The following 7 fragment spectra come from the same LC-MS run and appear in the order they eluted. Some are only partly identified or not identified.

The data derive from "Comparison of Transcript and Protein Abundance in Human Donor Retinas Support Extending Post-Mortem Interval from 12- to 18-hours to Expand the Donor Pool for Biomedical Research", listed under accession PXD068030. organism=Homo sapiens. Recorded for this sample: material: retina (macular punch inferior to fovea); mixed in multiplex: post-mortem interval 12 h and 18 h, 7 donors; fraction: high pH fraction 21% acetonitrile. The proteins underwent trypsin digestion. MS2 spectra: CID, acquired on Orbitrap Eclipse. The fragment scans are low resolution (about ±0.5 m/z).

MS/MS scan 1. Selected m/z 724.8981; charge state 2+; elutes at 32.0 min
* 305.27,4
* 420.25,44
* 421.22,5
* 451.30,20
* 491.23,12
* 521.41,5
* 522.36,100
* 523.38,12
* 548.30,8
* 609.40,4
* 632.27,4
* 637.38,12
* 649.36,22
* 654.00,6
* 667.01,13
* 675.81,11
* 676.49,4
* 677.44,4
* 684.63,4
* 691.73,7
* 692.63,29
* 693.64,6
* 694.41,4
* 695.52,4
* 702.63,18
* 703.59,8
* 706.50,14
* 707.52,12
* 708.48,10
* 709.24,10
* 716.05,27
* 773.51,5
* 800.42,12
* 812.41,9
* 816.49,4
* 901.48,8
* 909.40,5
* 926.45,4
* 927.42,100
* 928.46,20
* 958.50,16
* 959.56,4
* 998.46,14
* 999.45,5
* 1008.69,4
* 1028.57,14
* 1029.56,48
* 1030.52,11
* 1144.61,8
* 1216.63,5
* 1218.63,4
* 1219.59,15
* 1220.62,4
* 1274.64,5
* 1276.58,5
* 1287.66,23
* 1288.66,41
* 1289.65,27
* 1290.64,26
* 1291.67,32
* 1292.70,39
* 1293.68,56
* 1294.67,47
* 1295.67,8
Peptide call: [+304.2071]-N[+0.9840]AGTYDAK[+304.2071]
Confidence: firm
Protein: Tubulin polymerization-promoting protein family member 3 (TPPP3, Q9BW30)
Position in protein: 166-173
Explained peaks: 420.25 -> b1; 421.22 -> b1+i; 451.30 -> y1; 491.23 -> b2; 522.36 -> y2; 523.38 -> y2+i; 548.30 -> b3; 632.27 -> b4-17; 637.38 -> y3; 649.36 -> b4; 716.05 -> precursor-18^2; 800.42 -> y4; 812.41 -> b5; 901.48 -> y5; 909.40 -> b6-18; 927.42 -> b6; 928.46 -> b6+i; 958.50 -> y6; 959.56 -> y6+i; 998.46 -> b7; 999.45 -> b7+i; 1029.56 -> y7; 1030.52 -> y7+i

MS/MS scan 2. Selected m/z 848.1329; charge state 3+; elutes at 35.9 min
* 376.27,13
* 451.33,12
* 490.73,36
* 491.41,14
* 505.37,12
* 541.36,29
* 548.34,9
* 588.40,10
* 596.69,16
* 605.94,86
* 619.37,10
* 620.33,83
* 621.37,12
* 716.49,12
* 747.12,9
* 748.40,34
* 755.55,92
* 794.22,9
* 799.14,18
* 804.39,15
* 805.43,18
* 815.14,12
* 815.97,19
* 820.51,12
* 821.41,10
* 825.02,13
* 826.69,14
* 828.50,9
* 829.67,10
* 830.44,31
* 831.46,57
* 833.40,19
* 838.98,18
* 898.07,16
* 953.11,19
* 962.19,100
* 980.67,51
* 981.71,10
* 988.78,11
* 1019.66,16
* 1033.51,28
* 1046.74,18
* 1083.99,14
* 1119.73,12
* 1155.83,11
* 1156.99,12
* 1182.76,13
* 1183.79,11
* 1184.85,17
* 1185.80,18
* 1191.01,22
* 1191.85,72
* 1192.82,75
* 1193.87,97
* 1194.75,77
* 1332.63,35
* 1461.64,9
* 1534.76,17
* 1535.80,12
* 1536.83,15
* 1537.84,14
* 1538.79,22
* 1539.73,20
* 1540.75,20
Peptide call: [+304.2071]-AEDGATPSPSN[+0.9840]ETPK[+304.2071]K[+304.2071]
Confidence: firm
Protein: Myristoylated alanine-rich C-kinase substrate (MARCKS, P29966)
Position in protein: 138-153
Explained peaks: 376.27 -> b1; 451.33 -> y1; 505.37 -> b2; 541.36 -> y4^2; 605.94 -> y5^2; 620.33 -> b3; 621.37 -> b3+i; 748.40 -> b5; 755.55 -> y8^2; 799.14 -> y9^2; 830.44 -> b14^2; 831.46 -> b6-18; 898.07 -> y11^2; 953.11 -> y13-18^2; 962.19 -> y13^2; 980.67 -> y3; 981.71 -> y3+i; 1019.66 -> y14^2; 1033.51 -> b8; 1046.74 -> b15^2; 1083.99 -> y15^2; 1332.63 -> b11; 1461.64 -> b12

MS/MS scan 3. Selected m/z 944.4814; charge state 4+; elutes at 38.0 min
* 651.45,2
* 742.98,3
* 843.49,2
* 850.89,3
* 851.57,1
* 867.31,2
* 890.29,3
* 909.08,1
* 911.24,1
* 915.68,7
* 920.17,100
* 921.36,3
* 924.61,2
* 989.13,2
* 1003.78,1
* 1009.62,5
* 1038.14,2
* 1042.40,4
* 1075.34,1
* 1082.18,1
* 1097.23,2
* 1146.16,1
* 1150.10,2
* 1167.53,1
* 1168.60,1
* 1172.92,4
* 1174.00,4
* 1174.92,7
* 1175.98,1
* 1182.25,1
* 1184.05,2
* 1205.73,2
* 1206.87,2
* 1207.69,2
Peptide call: [+304.2071]-ETSVSK[+304.2071]EDTDHEEK[+304.2071]AS[+79.9663]NEDVTK[+304.2071]
Confidence: speculative
Explained peaks: 651.45 -> y3; 742.98 -> b8^2; 850.89 -> b10^2; 890.29 -> b16-98^3; 920.17 -> precursor-98^4; 989.13 -> y12-98^2; 1009.62 -> y6; 1097.23 -> y14-98^2

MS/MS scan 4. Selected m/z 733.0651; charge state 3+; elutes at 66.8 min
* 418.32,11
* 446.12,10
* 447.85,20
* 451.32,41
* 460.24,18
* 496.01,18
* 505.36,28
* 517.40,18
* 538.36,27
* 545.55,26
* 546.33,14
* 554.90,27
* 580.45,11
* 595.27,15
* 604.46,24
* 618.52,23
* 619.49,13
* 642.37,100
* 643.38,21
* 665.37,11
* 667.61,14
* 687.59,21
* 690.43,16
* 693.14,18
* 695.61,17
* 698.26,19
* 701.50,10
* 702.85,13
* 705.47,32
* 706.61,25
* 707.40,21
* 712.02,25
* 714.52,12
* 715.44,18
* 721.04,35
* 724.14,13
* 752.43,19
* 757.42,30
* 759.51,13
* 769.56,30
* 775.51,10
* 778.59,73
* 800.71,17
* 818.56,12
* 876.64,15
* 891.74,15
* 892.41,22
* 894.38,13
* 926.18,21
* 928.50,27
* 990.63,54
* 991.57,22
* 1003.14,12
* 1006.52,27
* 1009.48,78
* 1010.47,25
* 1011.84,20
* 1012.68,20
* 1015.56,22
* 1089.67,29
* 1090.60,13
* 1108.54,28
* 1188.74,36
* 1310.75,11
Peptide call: [+304.2071]-LVTSIGDVVN[+0.9840]HDPVVGDR
Confidence: firm
Protein: Glycogen phosphorylase, brain form (PYGB, P11216)
Position in protein: 623-640
Explained peaks: 418.32 -> b1; 446.12 -> y4; 447.85 -> y8^2; 505.36 -> y9^2; 517.40 -> b2; 554.90 -> y10^2; 604.46 -> y11^2; 618.52 -> b3; 642.37 -> y6; 643.38 -> y6+i; 690.43 -> y13^2; 705.47 -> b4; 712.02 -> b11-18^2; 721.04 -> b11^2; 757.42 -> y7; 769.56 -> b12-18^2; 778.59 -> b12^2; 818.56 -> b5; 876.64 -> b14^2; 894.38 -> y8; 926.18 -> b15^2; 990.63 -> b7; 991.57 -> b7+i; 1003.14 -> b17-18^2; 1009.48 -> y9; 1010.47 -> y9+i; 1089.67 -> b8; 1090.60 -> b8+i; 1108.54 -> y10; 1188.74 -> b9

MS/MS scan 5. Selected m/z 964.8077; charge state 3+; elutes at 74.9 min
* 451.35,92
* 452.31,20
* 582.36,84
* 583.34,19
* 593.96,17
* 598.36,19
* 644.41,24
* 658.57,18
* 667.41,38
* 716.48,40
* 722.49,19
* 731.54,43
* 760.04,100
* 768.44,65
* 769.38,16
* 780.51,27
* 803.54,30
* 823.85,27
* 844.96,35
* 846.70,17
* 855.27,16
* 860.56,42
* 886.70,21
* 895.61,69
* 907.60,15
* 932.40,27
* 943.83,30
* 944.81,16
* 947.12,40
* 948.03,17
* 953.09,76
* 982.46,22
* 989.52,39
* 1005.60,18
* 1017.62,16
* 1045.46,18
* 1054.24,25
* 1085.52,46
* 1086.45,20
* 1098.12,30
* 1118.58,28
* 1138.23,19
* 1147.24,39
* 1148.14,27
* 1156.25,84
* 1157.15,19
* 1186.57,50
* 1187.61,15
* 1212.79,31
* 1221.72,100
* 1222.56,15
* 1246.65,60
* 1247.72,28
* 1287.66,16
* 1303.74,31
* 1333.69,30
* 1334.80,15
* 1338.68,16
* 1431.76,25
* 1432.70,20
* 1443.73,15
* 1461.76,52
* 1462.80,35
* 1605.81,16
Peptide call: [+304.2071]-IAELEEEQSQGSTTN[+0.9840]SDWMK[+304.2071]
Confidence: good
Protein: Microtubule-associated protein 1B (MAP1B, P46821)
Position in protein: 328-347
Explained peaks: 451.35 -> y1; 452.31 -> y1+i; 582.36 -> y2; 583.34 -> y2+i; 593.96 -> y7^2; 644.41 -> y8^2; 716.48 -> y10^2; 722.49 -> b10-18^2; 731.54 -> b10^2 or b4; 760.04 -> b11^2; 768.44 -> y3; 769.38 -> y3+i; 780.51 -> y11^2; 803.54 -> b12^2; 823.85 -> y12^2; 844.96 -> b13-18^2; 860.56 -> b5; 895.61 -> b14-18^2; 989.52 -> b6; 1005.60 -> b16^2; 1054.24 -> b17-18^2; 1085.52 -> y6; 1086.45 -> y6+i; 1118.58 -> b7; 1138.23 -> y17^2; 1147.24 -> b18-18^2; 1156.25 -> b18^2; 1186.57 -> y7; 1187.61 -> y7+i; 1212.79 -> b19-18^2; 1221.72 -> b19^2; 1246.65 -> b8; 1247.72 -> b8+i; 1287.66 -> y8; 1333.69 -> b9; 1334.80 -> b9+i; 1431.76 -> y10; 1432.70 -> y10+i; 1443.73 -> b10-18; 1461.76 -> b10; 1462.80 -> b10+i; 1605.81 -> b12

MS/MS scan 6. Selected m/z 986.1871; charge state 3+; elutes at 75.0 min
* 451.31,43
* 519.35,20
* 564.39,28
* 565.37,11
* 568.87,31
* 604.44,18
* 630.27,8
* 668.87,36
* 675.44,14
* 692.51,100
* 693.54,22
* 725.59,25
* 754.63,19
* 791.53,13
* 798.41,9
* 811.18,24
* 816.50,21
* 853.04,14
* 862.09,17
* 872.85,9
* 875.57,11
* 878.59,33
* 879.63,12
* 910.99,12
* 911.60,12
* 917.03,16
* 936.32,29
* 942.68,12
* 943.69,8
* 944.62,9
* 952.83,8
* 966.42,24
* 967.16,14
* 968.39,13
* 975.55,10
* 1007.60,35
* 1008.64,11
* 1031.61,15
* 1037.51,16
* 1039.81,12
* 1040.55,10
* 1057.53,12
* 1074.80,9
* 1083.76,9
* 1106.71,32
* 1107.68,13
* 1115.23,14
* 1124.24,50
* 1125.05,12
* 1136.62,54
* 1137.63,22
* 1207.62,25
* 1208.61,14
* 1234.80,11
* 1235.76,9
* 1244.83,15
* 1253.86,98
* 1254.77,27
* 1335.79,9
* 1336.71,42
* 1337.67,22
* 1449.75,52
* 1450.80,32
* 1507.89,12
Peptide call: [+304.2071]-MESADQAVAELN[+0.9840]GTQVESVQLK[+304.2071]
Confidence: good
Protein: Negative elongation factor E (NELFE, P18615)
Position in protein: 305-326
Explained peaks: 451.31 -> y1; 564.39 -> y2; 568.87 -> b8^2; 668.87 -> b10^2 or y9^2; 675.44 -> y3-17; 692.51 -> y3; 693.54 -> y3+i; 725.59 -> b11^2; 754.63 -> y11^2; 791.53 -> y4; 811.18 -> y12^2; 853.04 -> b14-18^2; 862.09 -> b14^2; 875.57 -> y13^2; 878.59 -> y5; 879.63 -> y5+i; 910.99 -> y14^2; 917.03 -> b15-18^2; 966.42 -> b6; 975.55 -> b16^2; 1007.60 -> y6; 1008.64 -> y6+i; 1037.51 -> b7; 1083.76 -> b18^2; 1106.71 -> y7; 1107.68 -> y7+i; 1124.24 -> b19-18^2; 1136.62 -> b8; 1137.63 -> b8+i; 1207.62 -> b9; 1208.61 -> b9+i; 1234.80 -> y8; 1235.76 -> y8+i; 1244.83 -> b21-18^2; 1253.86 -> b21^2; 1335.79 -> y9; 1336.71 -> b10; 1337.67 -> b10+i; 1449.75 -> b11; 1450.80 -> b11+i; 1507.89 -> y11

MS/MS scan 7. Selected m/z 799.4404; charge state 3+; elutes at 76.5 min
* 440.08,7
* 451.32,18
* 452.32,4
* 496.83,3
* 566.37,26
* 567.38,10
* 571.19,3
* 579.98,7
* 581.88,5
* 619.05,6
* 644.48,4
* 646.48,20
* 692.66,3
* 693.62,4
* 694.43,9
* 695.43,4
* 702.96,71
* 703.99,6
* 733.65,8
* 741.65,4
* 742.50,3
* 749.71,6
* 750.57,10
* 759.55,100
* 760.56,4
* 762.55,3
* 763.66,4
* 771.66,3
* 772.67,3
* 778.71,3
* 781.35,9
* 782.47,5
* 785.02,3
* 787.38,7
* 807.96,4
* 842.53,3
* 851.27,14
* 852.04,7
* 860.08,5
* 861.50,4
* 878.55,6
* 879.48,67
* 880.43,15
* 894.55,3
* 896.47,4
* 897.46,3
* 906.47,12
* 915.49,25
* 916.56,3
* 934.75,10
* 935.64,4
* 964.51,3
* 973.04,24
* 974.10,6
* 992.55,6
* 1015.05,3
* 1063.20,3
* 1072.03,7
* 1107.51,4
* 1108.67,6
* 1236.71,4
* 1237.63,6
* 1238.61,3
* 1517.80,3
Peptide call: [+304.2071]-ESQISAEIELLPTN[+0.9840]DK[+304.2071]
Confidence: good
Protein: AP-2 complex subunit mu (AP2M1, Q96CW1)
Position in protein: 363-378
Explained peaks: 451.32 -> y1; 452.32 -> y1+i; 566.37 -> y2; 567.38 -> y2+i; 581.88 -> b8^2; 646.48 -> b9^2; 702.96 -> b10^2; 750.57 -> b11-18^2; 759.55 -> b11^2; 762.55 -> b4; 807.96 -> b12^2; 861.50 -> y5-18; 879.48 -> y5; 880.43 -> y5+i; 973.04 -> y15-18^2; 992.55 -> y6; 1517.80 -> b11